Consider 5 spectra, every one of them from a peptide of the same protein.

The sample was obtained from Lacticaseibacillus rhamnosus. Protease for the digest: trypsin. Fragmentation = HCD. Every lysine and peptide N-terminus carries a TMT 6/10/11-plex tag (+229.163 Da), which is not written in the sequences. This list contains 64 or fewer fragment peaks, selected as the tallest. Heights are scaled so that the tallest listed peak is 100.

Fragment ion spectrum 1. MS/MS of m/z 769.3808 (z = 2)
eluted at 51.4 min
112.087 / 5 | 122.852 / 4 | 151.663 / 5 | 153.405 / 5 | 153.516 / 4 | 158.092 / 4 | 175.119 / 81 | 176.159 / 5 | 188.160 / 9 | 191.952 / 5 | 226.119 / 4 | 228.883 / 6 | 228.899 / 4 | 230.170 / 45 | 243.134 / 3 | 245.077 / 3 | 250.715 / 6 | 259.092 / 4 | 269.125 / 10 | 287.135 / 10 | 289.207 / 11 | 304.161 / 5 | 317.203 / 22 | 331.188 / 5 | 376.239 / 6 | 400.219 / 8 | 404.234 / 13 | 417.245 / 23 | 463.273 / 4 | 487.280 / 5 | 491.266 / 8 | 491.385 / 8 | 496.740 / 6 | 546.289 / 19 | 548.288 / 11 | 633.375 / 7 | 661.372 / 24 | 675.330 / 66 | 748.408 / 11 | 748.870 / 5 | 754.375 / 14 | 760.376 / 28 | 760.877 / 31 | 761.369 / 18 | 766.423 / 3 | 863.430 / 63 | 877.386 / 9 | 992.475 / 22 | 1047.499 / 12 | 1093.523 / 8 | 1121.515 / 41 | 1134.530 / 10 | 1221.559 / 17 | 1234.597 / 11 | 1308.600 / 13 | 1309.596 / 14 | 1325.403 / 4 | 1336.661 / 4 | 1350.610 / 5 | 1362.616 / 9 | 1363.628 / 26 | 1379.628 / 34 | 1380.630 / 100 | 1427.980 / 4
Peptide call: SSSGLSDEEIER
Assignment confidence: 99%
Identified fragments:
112.087 / 5 immonium R-NH3 | 122.852 / 4 ? | 151.663 / 5 ? | 153.405 / 5 ? | 153.516 / 4 ? | 158.092 / 4 y1-NH3 | 175.119 / 81 y1 | 176.159 / 5 ? | 188.160 / 9 ? | 191.952 / 5 ? | 226.119 / 4 ? | 228.883 / 6 ? | 228.899 / 4 ? | 230.170 / 45 whole tag | 243.134 / 3 internal EI | 245.077 / 3 internal DE | 250.715 / 6 ? | 259.092 / 4 internal EE | 269.125 / 10 ? | 287.135 / 10 y2-NH3 | 289.207 / 11 a1 | 304.161 / 5 y2 | 317.203 / 22 b1 | 331.188 / 5 ? | 376.239 / 6 a2 | 400.219 / 8 y3-NH3 | 404.234 / 13 b2 | 417.245 / 23 y3 | 463.273 / 4 a3 | 487.280 / 5 ? | 491.266 / 8 b3 | 491.385 / 8 ? | 496.740 / 6 ? | 546.289 / 19 y4 | 548.288 / 11 b4 | 633.375 / 7 a5 | 661.372 / 24 b5 | 675.330 / 66 y5 | 748.408 / 11 b6 | 748.870 / 5 ? | 754.375 / 14 ? | 760.376 / 28 prec-H2O++ | 760.877 / 31 prec-H2O++ M+1 | 761.369 / 18 ? | 766.423 / 3 ? | 863.430 / 63 b7 | 877.386 / 9 y7 | 992.475 / 22 b8 | 1047.499 / 12 y9 | 1093.523 / 8 a9 | 1121.515 / 41 b9 | 1134.530 / 10 y10 | 1221.559 / 17 y11 | 1234.597 / 11 b10 | 1308.600 / 13 ? | 1309.596 / 14 ? | 1325.403 / 4 ? | 1336.661 / 4 ? | 1350.610 / 5 ? | 1362.616 / 9 ? | 1363.628 / 26 ? | 1379.628 / 34 ? | 1380.630 / 100 ? | 1427.980 / 4 ?

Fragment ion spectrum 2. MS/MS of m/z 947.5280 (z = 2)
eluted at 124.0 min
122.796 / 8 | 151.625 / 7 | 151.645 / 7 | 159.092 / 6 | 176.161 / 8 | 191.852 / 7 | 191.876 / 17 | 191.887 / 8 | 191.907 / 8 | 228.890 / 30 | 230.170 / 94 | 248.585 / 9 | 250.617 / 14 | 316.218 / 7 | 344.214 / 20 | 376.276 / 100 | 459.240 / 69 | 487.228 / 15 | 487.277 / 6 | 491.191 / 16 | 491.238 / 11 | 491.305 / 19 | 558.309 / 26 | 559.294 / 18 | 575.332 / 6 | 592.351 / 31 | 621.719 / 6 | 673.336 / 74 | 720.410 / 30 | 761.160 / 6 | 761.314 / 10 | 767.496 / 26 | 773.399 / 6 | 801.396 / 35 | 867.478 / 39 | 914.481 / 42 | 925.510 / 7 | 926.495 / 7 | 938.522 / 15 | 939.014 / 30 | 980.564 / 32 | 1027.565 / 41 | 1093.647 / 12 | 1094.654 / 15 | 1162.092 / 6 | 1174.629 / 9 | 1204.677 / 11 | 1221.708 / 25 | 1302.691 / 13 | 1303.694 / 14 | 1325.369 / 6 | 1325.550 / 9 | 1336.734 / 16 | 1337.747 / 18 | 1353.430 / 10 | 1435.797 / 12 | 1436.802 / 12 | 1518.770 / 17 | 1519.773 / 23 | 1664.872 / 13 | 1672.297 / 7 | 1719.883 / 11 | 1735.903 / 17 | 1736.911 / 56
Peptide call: NDVDQLLFQTDK
Assignment confidence: 90%
Identified fragments:
122.796 / 8 ? | 151.625 / 7 ? | 151.645 / 7 ? | 159.092 / 6 ? | 176.161 / 8 ? | 191.852 / 7 ? | 191.876 / 17 ? | 191.887 / 8 ? | 191.907 / 8 ? | 228.890 / 30 ? | 230.170 / 94 whole tag | 248.585 / 9 ? | 250.617 / 14 ? | 316.218 / 7 a1 | 344.214 / 20 b1 | 376.276 / 100 y1 | 459.240 / 69 b2 | 487.228 / 15 ? | 487.277 / 6 ? | 491.191 / 16 ? | 491.238 / 11 ? | 491.305 / 19 y2 | 558.309 / 26 b3 | 559.294 / 18 ? | 575.332 / 6 ? | 592.351 / 31 y3 | 621.719 / 6 ? | 673.336 / 74 b4 | 720.410 / 30 y4 | 761.160 / 6 ? | 761.314 / 10 ? | 767.496 / 26 ? | 773.399 / 6 a5 | 801.396 / 35 b5 | 867.478 / 39 y5 | 914.481 / 42 b6 | 925.510 / 7 ? | 926.495 / 7 ? | 938.522 / 15 prec-H2O++ | 939.014 / 30 prec-NH3++ | 980.564 / 32 y6 | 1027.565 / 41 b7 | 1093.647 / 12 y7 | 1094.654 / 15 y7 M+1 | 1162.092 / 6 ? | 1174.629 / 9 b8 | 1204.677 / 11 y8-NH3 | 1221.708 / 25 y8 | 1302.691 / 13 b9 | 1303.694 / 14 b9 M+1 | 1325.369 / 6 ? | 1325.550 / 9 ? | 1336.734 / 16 y9 | 1337.747 / 18 y9 M+1 | 1353.430 / 10 ? | 1435.797 / 12 y10 | 1436.802 / 12 y10 M+1 | 1518.770 / 17 b11 | 1519.773 / 23 b11 M+1 | 1664.872 / 13 ? | 1672.297 / 7 ? | 1719.883 / 11 ? | 1735.903 / 17 ? | 1736.911 / 56 ?

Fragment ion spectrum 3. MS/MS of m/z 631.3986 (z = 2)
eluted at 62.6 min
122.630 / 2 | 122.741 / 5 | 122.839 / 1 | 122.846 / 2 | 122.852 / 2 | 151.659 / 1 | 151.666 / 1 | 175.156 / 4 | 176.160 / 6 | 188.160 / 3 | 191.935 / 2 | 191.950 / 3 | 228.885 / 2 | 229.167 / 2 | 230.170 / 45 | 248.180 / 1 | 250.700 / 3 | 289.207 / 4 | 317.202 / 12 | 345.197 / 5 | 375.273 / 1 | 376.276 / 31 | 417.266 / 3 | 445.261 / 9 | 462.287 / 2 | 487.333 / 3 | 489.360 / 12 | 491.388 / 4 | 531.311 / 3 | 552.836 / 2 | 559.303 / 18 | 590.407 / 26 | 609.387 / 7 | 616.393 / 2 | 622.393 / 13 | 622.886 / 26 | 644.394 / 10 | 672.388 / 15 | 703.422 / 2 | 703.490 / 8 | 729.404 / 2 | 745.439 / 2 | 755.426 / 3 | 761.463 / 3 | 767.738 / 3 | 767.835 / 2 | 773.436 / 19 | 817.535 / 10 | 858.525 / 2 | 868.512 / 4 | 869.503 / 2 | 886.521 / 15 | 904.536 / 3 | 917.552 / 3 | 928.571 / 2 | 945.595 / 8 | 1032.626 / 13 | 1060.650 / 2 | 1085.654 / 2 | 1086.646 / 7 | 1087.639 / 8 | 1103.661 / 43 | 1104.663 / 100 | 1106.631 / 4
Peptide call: SQNITIK
Assignment confidence: 99%
Identified fragments:
122.630 / 2 ? | 122.741 / 5 ? | 122.839 / 1 ? | 122.846 / 2 ? | 122.852 / 2 ? | 151.659 / 1 ? | 151.666 / 1 ? | 175.156 / 4 ? | 176.160 / 6 ? | 188.160 / 3 ? | 191.935 / 2 ? | 191.950 / 3 ? | 228.885 / 2 ? | 229.167 / 2 ? | 230.170 / 45 whole tag | 248.180 / 1 ? | 250.700 / 3 ? | 289.207 / 4 a1 | 317.202 / 12 b1 | 345.197 / 5 ? | 375.273 / 1 ? | 376.276 / 31 y1 | 417.266 / 3 a2 | 445.261 / 9 b2 | 462.287 / 2 ? | 487.333 / 3 ? | 489.360 / 12 y2 | 491.388 / 4 ? | 531.311 / 3 a3 | 552.836 / 2 ? | 559.303 / 18 b3 | 590.407 / 26 y3 | 609.387 / 7 ? | 616.393 / 2 ? | 622.393 / 13 prec-H2O++ | 622.886 / 26 prec-NH3++ | 644.394 / 10 a4 | 672.388 / 15 b4 | 703.422 / 2 ? | 703.490 / 8 y4 | 729.404 / 2 ? | 745.439 / 2 a5 | 755.426 / 3 b5-H2O | 761.463 / 3 ? | 767.738 / 3 ? | 767.835 / 2 ? | 773.436 / 19 b5 | 817.535 / 10 y5 | 858.525 / 2 a6 | 868.512 / 4 b6-H2O | 869.503 / 2 ? | 886.521 / 15 b6 | 904.536 / 3 ? | 917.552 / 3 ? | 928.571 / 2 y6-NH3 | 945.595 / 8 y6 | 1032.626 / 13 ? | 1060.650 / 2 ? | 1085.654 / 2 ? | 1086.646 / 7 ? | 1087.639 / 8 ? | 1103.661 / 43 ? | 1104.663 / 100 ? | 1106.631 / 4 ?

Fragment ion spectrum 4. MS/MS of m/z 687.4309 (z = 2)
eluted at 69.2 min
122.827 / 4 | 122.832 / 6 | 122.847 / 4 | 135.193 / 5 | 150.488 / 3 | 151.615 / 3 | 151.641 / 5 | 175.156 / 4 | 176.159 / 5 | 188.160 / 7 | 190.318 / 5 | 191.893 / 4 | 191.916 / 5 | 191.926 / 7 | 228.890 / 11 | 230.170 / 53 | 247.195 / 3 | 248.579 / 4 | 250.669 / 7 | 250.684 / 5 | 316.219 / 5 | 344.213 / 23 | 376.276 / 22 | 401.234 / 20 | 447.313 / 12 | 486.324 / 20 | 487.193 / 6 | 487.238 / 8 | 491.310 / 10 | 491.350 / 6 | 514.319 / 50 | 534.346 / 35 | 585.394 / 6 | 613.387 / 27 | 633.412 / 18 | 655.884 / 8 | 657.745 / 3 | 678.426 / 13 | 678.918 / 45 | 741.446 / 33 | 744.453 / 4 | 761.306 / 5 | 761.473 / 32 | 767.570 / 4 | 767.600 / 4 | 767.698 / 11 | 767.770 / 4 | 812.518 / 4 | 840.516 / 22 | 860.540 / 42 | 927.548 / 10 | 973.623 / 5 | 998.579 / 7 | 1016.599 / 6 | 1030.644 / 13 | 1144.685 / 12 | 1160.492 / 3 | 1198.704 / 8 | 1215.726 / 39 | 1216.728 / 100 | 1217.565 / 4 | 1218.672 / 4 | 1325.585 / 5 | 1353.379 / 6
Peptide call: NGIVQVSAK
Assignment confidence: 99%
Identified fragments:
122.827 / 4 ? | 122.832 / 6 ? | 122.847 / 4 ? | 135.193 / 5 ? | 150.488 / 3 ? | 151.615 / 3 ? | 151.641 / 5 ? | 175.156 / 4 ? | 176.159 / 5 ? | 188.160 / 7 ? | 190.318 / 5 ? | 191.893 / 4 ? | 191.916 / 5 ? | 191.926 / 7 ? | 228.890 / 11 ? | 230.170 / 53 whole tag | 247.195 / 3 ? | 248.579 / 4 ? | 250.669 / 7 ? | 250.684 / 5 ? | 316.219 / 5 a1 | 344.213 / 23 b1 | 376.276 / 22 y1 | 401.234 / 20 b2 | 447.313 / 12 y2 | 486.324 / 20 a3 | 487.193 / 6 ? | 487.238 / 8 ? | 491.310 / 10 ? | 491.350 / 6 ? | 514.319 / 50 b3 | 534.346 / 35 y3 | 585.394 / 6 a4 | 613.387 / 27 b4 | 633.412 / 18 y4 | 655.884 / 8 ? | 657.745 / 3 ? | 678.426 / 13 prec-H2O++ | 678.918 / 45 prec-NH3++ | 741.446 / 33 b5 | 744.453 / 4 y5-NH3 | 761.306 / 5 ? | 761.473 / 32 y5 | 767.570 / 4 ? | 767.600 / 4 ? | 767.698 / 11 ? | 767.770 / 4 ? | 812.518 / 4 a6 | 840.516 / 22 b6 | 860.540 / 42 y6 | 927.548 / 10 b7 | 973.623 / 5 y7 | 998.579 / 7 b8 | 1016.599 / 6 ? | 1030.644 / 13 y8 | 1144.685 / 12 ? | 1160.492 / 3 ? | 1198.704 / 8 ? | 1215.726 / 39 ? | 1216.728 / 100 ? | 1217.565 / 4 ? | 1218.672 / 4 ? | 1325.585 / 5 ? | 1353.379 / 6 ?

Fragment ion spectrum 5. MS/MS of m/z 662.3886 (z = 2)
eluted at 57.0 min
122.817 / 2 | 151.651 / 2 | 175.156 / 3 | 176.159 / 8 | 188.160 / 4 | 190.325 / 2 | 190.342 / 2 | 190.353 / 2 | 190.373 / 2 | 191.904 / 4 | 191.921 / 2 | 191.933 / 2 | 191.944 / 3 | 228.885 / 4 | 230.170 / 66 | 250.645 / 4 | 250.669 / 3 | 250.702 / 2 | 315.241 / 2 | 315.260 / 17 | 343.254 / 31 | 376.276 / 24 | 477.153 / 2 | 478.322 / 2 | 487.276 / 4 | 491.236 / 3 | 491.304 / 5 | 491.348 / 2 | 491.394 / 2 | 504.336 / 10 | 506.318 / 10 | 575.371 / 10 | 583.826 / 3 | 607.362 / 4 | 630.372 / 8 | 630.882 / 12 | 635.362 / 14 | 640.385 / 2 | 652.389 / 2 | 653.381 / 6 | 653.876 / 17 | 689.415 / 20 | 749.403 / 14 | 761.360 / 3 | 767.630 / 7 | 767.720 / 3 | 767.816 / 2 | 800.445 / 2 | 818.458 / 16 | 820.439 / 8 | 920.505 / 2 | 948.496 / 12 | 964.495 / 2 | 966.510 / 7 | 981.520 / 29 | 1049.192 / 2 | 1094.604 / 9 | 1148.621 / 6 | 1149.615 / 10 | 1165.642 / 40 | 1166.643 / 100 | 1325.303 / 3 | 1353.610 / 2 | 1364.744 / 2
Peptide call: LYENAQK
Assignment confidence: 99%
Identified fragments:
122.817 / 2 ? | 151.651 / 2 ? | 175.156 / 3 ? | 176.159 / 8 ? | 188.160 / 4 ? | 190.325 / 2 ? | 190.342 / 2 ? | 190.353 / 2 ? | 190.373 / 2 ? | 191.904 / 4 ? | 191.921 / 2 ? | 191.933 / 2 ? | 191.944 / 3 ? | 228.885 / 4 ? | 230.170 / 66 whole tag | 250.645 / 4 ? | 250.669 / 3 ? | 250.702 / 2 ? | 315.241 / 2 ? | 315.260 / 17 a1 | 343.254 / 31 b1 | 376.276 / 24 y1 | 477.153 / 2 ? | 478.322 / 2 a2 | 487.276 / 4 ? | 491.236 / 3 ? | 491.304 / 5 ? | 491.348 / 2 ? | 491.394 / 2 ? | 504.336 / 10 y2 | 506.318 / 10 b2 | 575.371 / 10 y3 | 583.826 / 3 ? | 607.362 / 4 a3 | 630.372 / 8 ? | 630.882 / 12 ? | 635.362 / 14 b3 | 640.385 / 2 ? | 652.389 / 2 ? | 653.381 / 6 prec-H2O++ | 653.876 / 17 prec-NH3++ | 689.415 / 20 y4 | 749.403 / 14 b4 | 761.360 / 3 ? | 767.630 / 7 ? | 767.720 / 3 ? | 767.816 / 2 ? | 800.445 / 2 y5-H2O | 818.458 / 16 y5 | 820.439 / 8 b5 | 920.505 / 2 a6 | 948.496 / 12 b6 | 964.495 / 2 y6-NH3 | 966.510 / 7 ? | 981.520 / 29 y6 | 1049.192 / 2 ? | 1094.604 / 9 ? | 1148.621 / 6 ? | 1149.615 / 10 ? | 1165.642 / 40 ? | 1166.643 / 100 ? | 1325.303 / 3 ? | 1353.610 / 2 ? | 1364.744 / 2 ?

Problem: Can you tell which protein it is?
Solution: Chaperone protein DnaK (dnaK, A0A171J8M4).

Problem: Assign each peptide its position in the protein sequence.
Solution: NGIVQVSAK (452-460), SQNITIK (467-473), SSSGLSDEEIER (474-485), NDVDQLLFQTDK (508-519), LYENAQK (573-579).

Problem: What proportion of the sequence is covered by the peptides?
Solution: Of the 619 residues in the protein, the peptides cover 47, or 8%.